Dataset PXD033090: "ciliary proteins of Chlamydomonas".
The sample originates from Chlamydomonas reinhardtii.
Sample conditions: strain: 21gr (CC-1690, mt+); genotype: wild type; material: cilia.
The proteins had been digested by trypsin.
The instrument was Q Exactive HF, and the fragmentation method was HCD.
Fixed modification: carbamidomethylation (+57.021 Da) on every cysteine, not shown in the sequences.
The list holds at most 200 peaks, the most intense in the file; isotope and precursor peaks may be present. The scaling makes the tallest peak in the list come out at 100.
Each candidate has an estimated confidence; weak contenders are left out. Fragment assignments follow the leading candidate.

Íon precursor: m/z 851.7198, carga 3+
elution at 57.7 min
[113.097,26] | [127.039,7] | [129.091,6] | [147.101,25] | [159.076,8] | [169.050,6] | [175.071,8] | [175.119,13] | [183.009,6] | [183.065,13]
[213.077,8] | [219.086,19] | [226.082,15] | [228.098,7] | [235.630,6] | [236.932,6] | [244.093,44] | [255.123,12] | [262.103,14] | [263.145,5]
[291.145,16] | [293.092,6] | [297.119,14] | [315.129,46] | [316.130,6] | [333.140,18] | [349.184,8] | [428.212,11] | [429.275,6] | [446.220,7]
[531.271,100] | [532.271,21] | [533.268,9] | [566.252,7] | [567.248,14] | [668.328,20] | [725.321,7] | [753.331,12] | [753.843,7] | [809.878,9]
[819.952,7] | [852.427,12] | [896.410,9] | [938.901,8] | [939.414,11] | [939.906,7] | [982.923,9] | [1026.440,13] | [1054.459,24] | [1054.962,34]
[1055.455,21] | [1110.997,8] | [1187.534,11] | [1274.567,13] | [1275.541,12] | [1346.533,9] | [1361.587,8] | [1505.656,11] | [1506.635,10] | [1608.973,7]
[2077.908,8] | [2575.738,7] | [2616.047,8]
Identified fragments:
- internal-SA, 159.076
- b2+, 175.071
- y1+, 175.119
- b3-H2O+, 244.093
- b3+, 262.103
- b4-H2O+, 315.129
- b4-H2O+ M+1, 316.130
- b4+, 333.140
- b5-H2O+, 428.212
- b5+, 446.220
- y4+, 531.271
- y4+ M+1, 532.271
- y5+, 668.328
- y16++, 753.331
- y17++, 809.878
- y24++, 1054.459
- y24++ M+1, 1054.962
- y24++ M+2, 1055.455
- y25++, 1110.997
- y12+, 1187.534
- y13+, 1274.567
- y14+, 1361.587
- y16+, 1505.656
ID: SSSALGSSSGGGLGSSSGGGGGSFHPMQR (fairly confident, 90%)
Mods: none
Chemical formula: C101H161N35O41S
Monoisotopic mass: 2552.1310 Da
Mass error: +2.6 ppm
Explained intensity: 54%
From protein: EF-hand domain-containing protein (CHLRE_05g242200v5, A0A2K3DSF6)
Location: 700-728
Protein's organism: Chlamydomonas reinhardtii
Measured neutral mass: 2552.138 Da
Residues the ladder does not order: G6-G12, G14-S15, G18-F24, P26-Q28